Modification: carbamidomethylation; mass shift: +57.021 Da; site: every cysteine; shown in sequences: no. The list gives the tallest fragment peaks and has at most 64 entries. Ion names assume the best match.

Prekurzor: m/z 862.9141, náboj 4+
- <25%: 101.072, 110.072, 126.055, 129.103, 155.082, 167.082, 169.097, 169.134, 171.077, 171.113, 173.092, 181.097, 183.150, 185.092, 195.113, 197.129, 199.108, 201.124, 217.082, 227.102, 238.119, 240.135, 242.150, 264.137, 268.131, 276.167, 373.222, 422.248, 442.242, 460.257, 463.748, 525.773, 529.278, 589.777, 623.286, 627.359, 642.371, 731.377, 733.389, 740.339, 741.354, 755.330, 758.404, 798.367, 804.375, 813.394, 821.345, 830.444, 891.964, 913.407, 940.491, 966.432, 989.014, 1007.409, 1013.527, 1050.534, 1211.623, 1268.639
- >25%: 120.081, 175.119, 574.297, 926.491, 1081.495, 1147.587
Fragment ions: none
Suggested sequence: not identified
Observed mass: 3447.627 Da

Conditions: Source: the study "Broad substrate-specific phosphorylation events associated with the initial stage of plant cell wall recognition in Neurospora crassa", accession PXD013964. Species: Neurospora crassa. Sample conditions: strain: FGSC 2489; genotype: wild type; medium: Vogel's salts, pre-grown on 2% sucrose; treatment: no carbon; time: 1 hour; extract: IMAC phosphopeptide enrichment. Spectra from Q Exactive.